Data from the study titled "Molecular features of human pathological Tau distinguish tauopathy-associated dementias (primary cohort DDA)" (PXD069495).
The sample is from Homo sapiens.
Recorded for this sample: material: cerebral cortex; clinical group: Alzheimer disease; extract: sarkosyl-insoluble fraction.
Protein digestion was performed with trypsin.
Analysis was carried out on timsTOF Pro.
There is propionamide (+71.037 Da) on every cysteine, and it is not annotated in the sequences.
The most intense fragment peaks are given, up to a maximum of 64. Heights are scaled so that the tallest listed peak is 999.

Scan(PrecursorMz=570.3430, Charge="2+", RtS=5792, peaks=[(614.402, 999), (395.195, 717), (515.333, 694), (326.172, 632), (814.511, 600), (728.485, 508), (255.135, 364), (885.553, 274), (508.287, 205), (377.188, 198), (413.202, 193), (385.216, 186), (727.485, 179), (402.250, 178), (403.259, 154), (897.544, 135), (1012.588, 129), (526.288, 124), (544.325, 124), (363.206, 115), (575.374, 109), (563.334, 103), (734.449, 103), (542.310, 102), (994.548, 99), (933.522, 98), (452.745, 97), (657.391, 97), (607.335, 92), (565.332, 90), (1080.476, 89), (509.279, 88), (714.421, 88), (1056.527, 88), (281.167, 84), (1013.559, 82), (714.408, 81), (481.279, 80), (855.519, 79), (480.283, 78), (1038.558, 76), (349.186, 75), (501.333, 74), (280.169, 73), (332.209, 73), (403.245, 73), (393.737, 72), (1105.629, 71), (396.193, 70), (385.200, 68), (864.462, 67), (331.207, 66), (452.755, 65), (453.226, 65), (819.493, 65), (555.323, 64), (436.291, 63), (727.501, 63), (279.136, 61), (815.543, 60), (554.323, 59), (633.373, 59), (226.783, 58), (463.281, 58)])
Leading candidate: [+26.0157]-LDASLVIAGVR - fairly high
Modifications: an acetaldehyde adduct on the N-terminus | Calculated mass: 1138.6710 Da | Precursor error: +0.4 ppm | Matched intensity: 51% | Cleavages seen: 7 of 10 | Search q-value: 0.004 | Source protein: Hyaluronan and proteoglycan link protein 2 (HAPLN2, Q9GZV7) | Protein positions: 109-119 | Observed mass: 1138.671 Da
Fragment matches:
| m/z | ion |
|---|---|
| 255.135 | b2+ |
| 326.172 | b3+ |
| 331.207 | y3+ |
| 385.216 | y4-NH3+ |
| 395.195 | b4-H2O+ |
| 402.250 | y4+ |
| 413.202 | b4+ |
| 515.333 | y5+ |
| 526.288 | b5+ |
| 614.402 | y6+ |
| 727.485 | y7+ |
| 814.511 | y8+ |
| 885.553 | y9+ |